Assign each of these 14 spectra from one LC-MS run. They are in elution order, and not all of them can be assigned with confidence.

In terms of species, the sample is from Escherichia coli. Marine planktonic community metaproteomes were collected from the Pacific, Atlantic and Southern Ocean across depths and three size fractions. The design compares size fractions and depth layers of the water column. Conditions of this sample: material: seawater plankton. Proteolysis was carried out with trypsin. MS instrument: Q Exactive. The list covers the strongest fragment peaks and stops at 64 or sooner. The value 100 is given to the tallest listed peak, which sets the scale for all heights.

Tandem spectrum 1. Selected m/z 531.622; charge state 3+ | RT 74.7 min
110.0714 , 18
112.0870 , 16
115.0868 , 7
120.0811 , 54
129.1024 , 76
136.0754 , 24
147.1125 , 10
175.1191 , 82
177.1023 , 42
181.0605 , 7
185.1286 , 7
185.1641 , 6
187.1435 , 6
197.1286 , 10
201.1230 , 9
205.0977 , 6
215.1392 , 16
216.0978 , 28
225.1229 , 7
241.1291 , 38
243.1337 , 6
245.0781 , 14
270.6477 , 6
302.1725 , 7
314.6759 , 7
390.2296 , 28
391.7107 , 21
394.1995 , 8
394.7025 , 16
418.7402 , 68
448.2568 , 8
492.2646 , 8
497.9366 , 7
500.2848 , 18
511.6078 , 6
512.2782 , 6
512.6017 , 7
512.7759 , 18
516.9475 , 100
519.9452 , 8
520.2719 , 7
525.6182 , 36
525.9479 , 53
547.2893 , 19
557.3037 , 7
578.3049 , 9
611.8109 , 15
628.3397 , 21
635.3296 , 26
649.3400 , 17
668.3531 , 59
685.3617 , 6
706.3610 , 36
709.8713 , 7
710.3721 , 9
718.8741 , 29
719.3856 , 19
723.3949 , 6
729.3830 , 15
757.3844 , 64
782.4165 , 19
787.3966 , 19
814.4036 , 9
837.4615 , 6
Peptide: TRLEQE[Carbamidomethyl]IATYRR (confidence 55%)
Fragment assignments:
175.1191,y1
668.3531,y10++
525.9479,precursor-NH3+++
241.1291,b2-NH3
525.6182,precursor-H2O+++
390.2296,y6++
136.0754,imm(Y)
628.3397,b5
547.2893,y8++
500.2848,b4
649.3400,y5-NH3
112.0870,imm(R-NH3)
611.8109,y9++
814.4036,b6
578.3049,y4-NH3
710.3721,b11++ isotope
709.8713,b11++
497.9366,y11+++
314.6759,b5++

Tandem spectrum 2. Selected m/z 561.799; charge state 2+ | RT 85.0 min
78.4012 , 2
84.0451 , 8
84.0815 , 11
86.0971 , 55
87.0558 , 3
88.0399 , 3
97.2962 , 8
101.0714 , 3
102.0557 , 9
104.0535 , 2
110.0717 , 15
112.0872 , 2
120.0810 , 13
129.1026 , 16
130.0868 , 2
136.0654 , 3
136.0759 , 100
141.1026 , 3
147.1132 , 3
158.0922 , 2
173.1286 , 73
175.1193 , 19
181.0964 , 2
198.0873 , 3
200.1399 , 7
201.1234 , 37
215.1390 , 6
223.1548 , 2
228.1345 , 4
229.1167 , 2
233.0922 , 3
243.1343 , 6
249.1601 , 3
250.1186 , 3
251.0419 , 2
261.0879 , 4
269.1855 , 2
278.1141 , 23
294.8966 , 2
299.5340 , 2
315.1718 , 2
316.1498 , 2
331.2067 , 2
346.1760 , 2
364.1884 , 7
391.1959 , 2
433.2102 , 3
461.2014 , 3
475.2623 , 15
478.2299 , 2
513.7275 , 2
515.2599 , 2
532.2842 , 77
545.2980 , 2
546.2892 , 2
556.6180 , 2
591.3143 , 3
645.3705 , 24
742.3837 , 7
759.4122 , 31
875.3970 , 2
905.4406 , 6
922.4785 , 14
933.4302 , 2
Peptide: SLYNLGGSK[Formyl]R (confidence 90%)
Fragment assignments:
136.0759,imm(Y)
532.2842,y5
173.1286,a2
86.0971,imm(L/I)
201.1234,b2
759.4122,y7
645.3705,y6
278.1141,internal-YN
175.1193,y1
475.2623,y4
922.4785,y8
742.3837,y7-NH3
200.1399,internal-NL-CO
364.1884,b3
905.4406,y8-NH3
228.1345,internal-NL
87.0558,imm(N)
591.3143,b5
461.2014,b4-NH3
250.1186,internal-YN-CO
346.1760,b3-H2O
478.2299,b4
112.0872,imm(R-NH3)
515.2599,y5-NH3
331.2067,y2
391.1959,internal-LYN
158.0922,y1-NH3

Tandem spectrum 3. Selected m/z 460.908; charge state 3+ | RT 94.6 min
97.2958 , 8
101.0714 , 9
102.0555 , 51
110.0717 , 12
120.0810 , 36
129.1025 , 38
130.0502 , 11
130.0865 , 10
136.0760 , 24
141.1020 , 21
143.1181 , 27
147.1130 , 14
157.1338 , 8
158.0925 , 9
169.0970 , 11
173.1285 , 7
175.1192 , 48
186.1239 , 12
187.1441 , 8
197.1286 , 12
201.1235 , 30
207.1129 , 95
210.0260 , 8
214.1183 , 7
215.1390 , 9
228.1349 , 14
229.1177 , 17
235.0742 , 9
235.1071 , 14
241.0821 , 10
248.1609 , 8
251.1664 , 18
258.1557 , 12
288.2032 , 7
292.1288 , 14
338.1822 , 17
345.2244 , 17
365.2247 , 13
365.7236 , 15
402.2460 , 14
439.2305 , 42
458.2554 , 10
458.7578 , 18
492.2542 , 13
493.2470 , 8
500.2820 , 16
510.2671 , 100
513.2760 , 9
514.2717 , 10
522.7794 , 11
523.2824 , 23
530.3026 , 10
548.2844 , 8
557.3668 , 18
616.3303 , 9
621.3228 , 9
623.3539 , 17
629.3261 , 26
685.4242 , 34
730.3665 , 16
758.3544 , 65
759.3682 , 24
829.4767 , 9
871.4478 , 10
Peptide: TRLEQ[Deamidated]EIATYR (confidence 99%)
Fragment assignments:
510.2671,y4
102.0555,imm(E)
175.1192,y1
439.2305,y3
629.3261,b5
136.0760,imm(Y)
338.1822,y2
623.3539,y5
500.2820,b4
492.2542,y4-H2O
258.1557,b2
186.1239,b3++
871.4478,b7
158.0925,y1-NH3

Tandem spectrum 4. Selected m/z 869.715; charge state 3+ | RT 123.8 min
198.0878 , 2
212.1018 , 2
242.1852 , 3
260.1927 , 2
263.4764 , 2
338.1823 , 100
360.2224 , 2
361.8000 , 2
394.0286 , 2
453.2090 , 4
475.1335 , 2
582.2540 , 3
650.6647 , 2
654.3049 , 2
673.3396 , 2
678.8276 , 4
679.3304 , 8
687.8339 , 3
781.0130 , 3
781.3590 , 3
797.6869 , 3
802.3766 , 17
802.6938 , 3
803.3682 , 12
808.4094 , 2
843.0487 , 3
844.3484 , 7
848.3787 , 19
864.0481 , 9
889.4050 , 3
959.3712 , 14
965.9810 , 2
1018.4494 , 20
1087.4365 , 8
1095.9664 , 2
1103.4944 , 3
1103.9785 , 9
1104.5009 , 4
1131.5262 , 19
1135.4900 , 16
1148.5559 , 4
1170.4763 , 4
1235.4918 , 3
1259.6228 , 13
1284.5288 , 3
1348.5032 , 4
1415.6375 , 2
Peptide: SDQSRLDSELKNM[Oxidation]QDM[Dioxidation]VEDYR (confidence 85%)
Fragment assignments:
338.1823,y2
1018.4494,b9
848.3787,precursor-CH4SO+++
1131.5262,b10
802.3766,b7
1135.4900,b19++
959.3712,y7
1259.6228,b11
864.0481,precursor-NH3+++
1087.4365,y8
844.3484,y6
1348.5032,y10
1170.4763,y9-CH4SO
453.2090,y3
678.8276,b12-NH3++
889.4050,b8
582.2540,y4
242.1852,internal-LK

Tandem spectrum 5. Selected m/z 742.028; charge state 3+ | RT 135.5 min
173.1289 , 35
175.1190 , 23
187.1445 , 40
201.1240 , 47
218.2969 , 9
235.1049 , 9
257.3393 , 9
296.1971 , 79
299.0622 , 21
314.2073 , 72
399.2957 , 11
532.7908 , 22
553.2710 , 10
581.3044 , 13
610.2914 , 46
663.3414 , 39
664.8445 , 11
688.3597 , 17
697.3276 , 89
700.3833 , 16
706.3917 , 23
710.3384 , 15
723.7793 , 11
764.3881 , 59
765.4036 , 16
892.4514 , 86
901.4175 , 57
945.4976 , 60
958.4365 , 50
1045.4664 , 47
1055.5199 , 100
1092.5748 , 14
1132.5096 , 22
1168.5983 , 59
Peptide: ISSSK[Methyl]GSLGGGFSSGGFSGGSFSR (confidence 35%)
Fragment assignments:
697.3276,y7
945.4976,b11
764.3881,b17++
901.4175,y9
958.4365,y10
1045.4664,y11
201.1240,b2
610.2914,y6
173.1289,a2
175.1190,y1
1132.5096,y12
1092.5748,b12
581.3044,b13-H2O++
553.2710,y5

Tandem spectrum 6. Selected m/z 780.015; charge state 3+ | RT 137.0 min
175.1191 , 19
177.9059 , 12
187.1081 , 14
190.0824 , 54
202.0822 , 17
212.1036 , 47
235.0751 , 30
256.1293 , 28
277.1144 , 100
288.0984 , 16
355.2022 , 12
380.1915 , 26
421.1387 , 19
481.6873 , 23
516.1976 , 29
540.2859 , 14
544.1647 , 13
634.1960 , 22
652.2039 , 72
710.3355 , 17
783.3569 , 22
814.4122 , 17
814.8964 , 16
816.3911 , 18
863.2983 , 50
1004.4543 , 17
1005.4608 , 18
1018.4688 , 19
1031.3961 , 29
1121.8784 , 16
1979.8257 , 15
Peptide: M[Oxidation]SGEC[Carbamidomethyl]APNVSVSVSTSHTTISGGG (confidence 90%)
Fragment assignments:
277.1144,y4
652.2039,b6
190.0824,y3
863.2983,b8
212.1036,internal-PN
235.0751,b2
1031.3961,b10-H2O
634.1960,b6-H2O
421.1387,b4
1005.4608,y11 isotope
816.3911,y9
202.0822,internal-SGG
1004.4543,y11
187.1081,internal-VS

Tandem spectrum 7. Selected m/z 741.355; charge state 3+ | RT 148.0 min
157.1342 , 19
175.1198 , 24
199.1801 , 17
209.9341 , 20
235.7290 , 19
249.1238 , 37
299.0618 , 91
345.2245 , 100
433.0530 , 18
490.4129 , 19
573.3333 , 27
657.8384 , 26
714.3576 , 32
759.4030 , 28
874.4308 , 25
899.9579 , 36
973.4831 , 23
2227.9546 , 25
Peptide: FEM[Oxidation]EQNLRQGVDADIN[Deamidated]GLR (confidence 90%)
Fragment assignments:
345.2245,y3
249.1238,a2
899.9579,y16++
759.4030,y7
573.3333,y5
657.8384,y12++
874.4308,y8
175.1198,y1
973.4831,y9

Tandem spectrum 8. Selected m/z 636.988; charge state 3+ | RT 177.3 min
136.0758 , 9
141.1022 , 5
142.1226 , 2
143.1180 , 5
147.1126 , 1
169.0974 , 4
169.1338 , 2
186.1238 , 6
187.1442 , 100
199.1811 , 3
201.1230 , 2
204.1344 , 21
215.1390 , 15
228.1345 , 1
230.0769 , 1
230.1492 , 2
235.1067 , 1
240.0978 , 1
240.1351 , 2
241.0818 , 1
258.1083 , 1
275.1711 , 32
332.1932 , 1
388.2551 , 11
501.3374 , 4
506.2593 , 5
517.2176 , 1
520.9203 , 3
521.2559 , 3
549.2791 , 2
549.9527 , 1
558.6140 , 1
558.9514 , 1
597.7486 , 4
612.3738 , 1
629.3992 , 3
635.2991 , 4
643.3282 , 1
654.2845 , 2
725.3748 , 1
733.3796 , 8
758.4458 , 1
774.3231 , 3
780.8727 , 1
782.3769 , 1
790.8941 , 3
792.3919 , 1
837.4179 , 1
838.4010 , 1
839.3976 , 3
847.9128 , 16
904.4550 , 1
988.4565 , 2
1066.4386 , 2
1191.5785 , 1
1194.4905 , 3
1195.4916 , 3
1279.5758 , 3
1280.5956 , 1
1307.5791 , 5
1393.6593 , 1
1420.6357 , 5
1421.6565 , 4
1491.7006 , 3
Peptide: none found

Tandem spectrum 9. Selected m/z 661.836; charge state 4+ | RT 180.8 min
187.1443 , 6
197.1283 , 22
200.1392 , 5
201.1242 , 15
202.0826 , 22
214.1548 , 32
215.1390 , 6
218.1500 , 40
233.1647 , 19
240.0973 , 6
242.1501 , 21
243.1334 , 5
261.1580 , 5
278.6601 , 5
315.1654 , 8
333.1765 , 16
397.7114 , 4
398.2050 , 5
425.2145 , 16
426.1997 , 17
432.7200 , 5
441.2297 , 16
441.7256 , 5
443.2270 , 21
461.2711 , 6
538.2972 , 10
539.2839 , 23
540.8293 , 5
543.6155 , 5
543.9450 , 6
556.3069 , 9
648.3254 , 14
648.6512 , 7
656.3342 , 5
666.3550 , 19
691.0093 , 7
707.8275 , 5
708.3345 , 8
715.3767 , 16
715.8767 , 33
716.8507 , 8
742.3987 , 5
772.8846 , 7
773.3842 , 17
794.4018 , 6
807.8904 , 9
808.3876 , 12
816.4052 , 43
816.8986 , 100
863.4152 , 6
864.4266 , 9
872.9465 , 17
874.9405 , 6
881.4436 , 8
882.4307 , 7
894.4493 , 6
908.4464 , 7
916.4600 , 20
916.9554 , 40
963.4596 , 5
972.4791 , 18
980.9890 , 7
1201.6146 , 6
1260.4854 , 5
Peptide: QISNLQQ[Deamidated]SISDAEQRGENALKDAK (confidence 20%); alternatively QISNLQQSISDAEQRGENALKDAK selected as M+1 (confidence 10%)
Fragment assignments (top candidate):
816.4052,y15++
218.1500,y2
916.9554,y17++ isotope
214.1548,a2
539.2839,b5-NH3
202.0826,internal-SN
443.2270,b4
242.1501,b2
916.4600,y17++
666.3550,b6-H2O
972.4791,y18-NH3++
426.1997,b4-NH3
872.9465,y16++
425.2145,b4-H2O
715.3767,y13++
333.1765,y3
201.1242,y2-NH3
808.3876,y15-NH3++ isotope
538.2972,b5-H2O
807.8904,y15-NH3++
556.3069,b5
864.4266,y16-NH3++
315.1654,y3-H2O
980.9890,y18++
882.4307,b8-H2O
772.8846,y14++
461.2711,y4
200.1392,y2-H2O
742.3987,y7-NH3

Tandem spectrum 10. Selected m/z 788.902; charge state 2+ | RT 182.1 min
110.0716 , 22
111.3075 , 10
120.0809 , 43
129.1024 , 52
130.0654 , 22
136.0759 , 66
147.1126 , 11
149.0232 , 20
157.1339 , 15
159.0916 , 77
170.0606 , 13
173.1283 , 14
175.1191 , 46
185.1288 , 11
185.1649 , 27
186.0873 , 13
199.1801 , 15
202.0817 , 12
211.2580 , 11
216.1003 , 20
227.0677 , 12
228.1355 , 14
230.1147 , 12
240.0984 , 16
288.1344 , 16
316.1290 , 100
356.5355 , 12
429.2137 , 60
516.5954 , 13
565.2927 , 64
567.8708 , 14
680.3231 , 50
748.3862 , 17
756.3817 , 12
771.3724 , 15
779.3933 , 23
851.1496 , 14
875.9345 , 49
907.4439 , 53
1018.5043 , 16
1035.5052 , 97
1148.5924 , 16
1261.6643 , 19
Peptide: WELLQQVDTSTRT (confidence 99%)
Fragment assignments:
316.1290,b2
1035.5052,y9
159.0916,imm(W)
565.2927,y5
429.2137,b3
907.4439,y8
680.3231,y6
779.3933,y7
1261.6643,y11
1148.5924,y10
288.1344,a2
228.1355,internal-QV

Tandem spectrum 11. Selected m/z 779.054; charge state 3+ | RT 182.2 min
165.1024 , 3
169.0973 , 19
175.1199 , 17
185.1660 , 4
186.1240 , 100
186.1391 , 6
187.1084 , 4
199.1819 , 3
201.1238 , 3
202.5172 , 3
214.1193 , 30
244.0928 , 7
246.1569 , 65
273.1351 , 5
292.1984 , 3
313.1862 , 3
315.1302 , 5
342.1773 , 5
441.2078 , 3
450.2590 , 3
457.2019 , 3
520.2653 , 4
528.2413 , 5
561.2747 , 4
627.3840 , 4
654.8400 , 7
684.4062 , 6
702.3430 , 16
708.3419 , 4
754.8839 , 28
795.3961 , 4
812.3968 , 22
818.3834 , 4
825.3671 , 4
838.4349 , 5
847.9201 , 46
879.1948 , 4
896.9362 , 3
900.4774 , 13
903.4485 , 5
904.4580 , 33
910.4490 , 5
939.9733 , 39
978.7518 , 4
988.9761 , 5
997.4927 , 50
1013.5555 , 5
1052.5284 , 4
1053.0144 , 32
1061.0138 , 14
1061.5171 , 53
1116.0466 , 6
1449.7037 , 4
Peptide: NVQDAIADAEQRGEHALK[Formyl]DAR (confidence 80%)
Fragment assignments:
186.1240,a2
246.1569,y2
1061.5171,y19++
997.4927,y18++
847.9201,y15++
939.9733,y17++
904.4580,y16++
1053.0144,y19-NH3++
214.1193,b2
754.8839,y13++
812.3968,y14++
175.1199,y1
244.0928,internal-QD
654.8400,y11++
988.9761,y18-NH3++
528.2413,b5
342.1773,b3
315.1302,internal-QDA
1052.5284,y19-H2O++
457.2019,b4

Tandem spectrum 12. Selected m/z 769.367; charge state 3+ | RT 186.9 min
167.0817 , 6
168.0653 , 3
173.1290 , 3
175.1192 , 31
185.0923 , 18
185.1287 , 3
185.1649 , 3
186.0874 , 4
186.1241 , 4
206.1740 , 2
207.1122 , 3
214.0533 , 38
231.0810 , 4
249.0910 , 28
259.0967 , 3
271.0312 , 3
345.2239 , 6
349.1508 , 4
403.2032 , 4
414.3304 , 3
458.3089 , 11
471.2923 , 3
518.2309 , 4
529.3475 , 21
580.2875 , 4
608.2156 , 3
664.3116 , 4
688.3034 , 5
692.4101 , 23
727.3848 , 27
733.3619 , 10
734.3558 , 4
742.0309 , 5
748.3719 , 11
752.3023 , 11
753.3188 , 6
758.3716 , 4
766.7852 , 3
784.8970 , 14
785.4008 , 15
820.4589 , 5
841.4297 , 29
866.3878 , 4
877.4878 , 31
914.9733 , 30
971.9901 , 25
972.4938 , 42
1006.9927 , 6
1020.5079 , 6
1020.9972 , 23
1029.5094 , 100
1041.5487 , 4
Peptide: TM[Oxidation]N[Deamidated]NFLDREQYGQYALAVR (confidence 55%); alternatively TM[Oxidation]NN[Deamidated]FLDREQYGQYALAVR (confidence 35%)
Positional isomers that this scan does not fully resolve.
Fragment assignments (top candidate):
1029.5094,y17++
972.4938,y16++ isotope
877.4878,y8
175.1192,y1
914.9733,y15++
841.4297,y14++
249.0910,b2
727.3848,y12++
971.9901,y16++
692.4101,y6
1020.9972,y17-NH3++
529.3475,y5
185.0923,b2-CH4SO
785.4008,y13++ isotope
784.8970,y13++
458.3089,y4
1020.5079,y17-H2O++
345.2239,y3
820.4589,y7
186.0874,internal-GQ
349.1508,internal-QYG
231.0810,b2-H2O
185.1287,internal-AL

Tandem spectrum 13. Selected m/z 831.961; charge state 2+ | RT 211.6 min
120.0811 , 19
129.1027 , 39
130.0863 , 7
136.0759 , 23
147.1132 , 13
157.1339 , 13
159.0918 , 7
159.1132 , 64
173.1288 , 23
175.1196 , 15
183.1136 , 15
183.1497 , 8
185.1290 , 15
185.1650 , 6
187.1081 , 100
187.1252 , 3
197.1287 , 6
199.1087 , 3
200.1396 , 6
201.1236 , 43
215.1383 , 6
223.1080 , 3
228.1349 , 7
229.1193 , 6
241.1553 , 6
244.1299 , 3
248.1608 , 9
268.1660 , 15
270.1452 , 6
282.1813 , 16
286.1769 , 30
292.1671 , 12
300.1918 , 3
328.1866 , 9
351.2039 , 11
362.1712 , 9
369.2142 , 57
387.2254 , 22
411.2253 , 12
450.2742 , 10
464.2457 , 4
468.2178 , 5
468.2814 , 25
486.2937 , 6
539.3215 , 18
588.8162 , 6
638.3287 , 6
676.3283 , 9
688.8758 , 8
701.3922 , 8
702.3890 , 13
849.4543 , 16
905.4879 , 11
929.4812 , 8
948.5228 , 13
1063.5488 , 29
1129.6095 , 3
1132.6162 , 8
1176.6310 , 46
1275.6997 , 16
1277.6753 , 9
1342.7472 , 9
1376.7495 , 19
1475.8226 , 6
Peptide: SVVTVIDVFYKYTK selected as M+1 (confidence 99%)
Fragment assignments:
187.1081,b2
159.1132,a2
369.2142,b4-H2O
1176.6310,y9
201.1236,internal-VT
129.1027,y1-H2O
286.1769,b3
1063.5488,y8
468.2814,b5-H2O
136.0759,imm(Y)
173.1288,internal-VT-CO
387.2254,b4
1376.7495,y11
120.0811,imm(F)
539.3215,y4
282.1813,internal-VVT-H2O
849.4543,y6
1275.6997,y10
183.1136,internal-VT-H2O
268.1660,b3-H2O
702.3890,y5
147.1132,y1
948.5228,y7
411.2253,y3
292.1671,internal-YK
362.1712,internal-DVF
248.1608,y2
328.1866,internal-VID
688.8758,y11++
130.0863,y1-NH3
486.2937,b5
1475.8226,y12
588.8162,y9++
229.1193,internal-ID
300.1918,internal-VVT

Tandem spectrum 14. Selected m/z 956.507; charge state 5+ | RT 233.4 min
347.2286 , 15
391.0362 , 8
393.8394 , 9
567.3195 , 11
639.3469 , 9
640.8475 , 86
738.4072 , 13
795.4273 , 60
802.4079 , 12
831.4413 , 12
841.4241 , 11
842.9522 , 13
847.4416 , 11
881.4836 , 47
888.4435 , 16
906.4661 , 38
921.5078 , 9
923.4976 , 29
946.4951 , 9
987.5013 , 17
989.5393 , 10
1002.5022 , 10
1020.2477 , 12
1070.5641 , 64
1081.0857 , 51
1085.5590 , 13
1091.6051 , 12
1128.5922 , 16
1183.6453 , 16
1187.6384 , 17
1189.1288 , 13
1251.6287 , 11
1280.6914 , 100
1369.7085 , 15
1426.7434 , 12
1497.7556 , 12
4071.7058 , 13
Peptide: FLEQQNQVLQTKWELLQQM[Oxidation]NVGTRPINLEPIFQGYIDSLK selected as M+3 (confidence 75%)
Fragment assignments:
1280.6914,y11
640.8475,y11++
1070.5641,y9
795.4273,y7
1081.0857,y19++
906.4661,y8-NH3
923.4976,y8
1187.6384,y21++
987.5013,b8
1183.6453,y10
347.2286,y3
738.4072,y6
567.3195,internal-PINLE